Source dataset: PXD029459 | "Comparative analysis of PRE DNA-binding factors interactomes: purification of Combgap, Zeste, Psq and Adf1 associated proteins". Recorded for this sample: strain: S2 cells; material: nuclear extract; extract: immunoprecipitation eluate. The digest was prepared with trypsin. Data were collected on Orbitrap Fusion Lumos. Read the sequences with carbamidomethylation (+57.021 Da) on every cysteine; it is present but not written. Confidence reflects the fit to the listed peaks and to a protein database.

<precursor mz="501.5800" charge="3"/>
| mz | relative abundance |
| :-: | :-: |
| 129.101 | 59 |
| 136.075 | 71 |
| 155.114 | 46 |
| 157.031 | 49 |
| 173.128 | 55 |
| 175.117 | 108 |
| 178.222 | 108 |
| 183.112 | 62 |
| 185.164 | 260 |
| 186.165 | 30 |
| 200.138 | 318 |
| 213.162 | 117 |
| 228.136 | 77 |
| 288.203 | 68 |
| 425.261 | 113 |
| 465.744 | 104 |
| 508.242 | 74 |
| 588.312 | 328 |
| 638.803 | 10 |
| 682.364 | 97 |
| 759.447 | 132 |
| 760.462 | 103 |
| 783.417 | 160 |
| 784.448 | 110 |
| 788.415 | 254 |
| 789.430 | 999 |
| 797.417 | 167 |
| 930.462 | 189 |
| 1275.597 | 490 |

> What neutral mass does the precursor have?
The value is 1501.718 Da, the product of (m/z − 1.00728) and 3.

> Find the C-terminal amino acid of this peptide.
R, that is, arginine.

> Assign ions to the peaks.
175.117 y1+, 288.203 y2+, 425.261 y3+, 682.364 y5+, 783.417 y6+, 930.462 y7+, 465.744 y7++, 1275.597 y10+, 228.136 b2+, 200.138 a2+

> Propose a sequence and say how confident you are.
NLSEEFTEQHLR
Certainty: 0.99

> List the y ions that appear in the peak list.
y1, y2, y3, y5, y6, y7 and y10.

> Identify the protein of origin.
LD36772p (Dmel\CG4612, Q9W158), residues 209 to 220.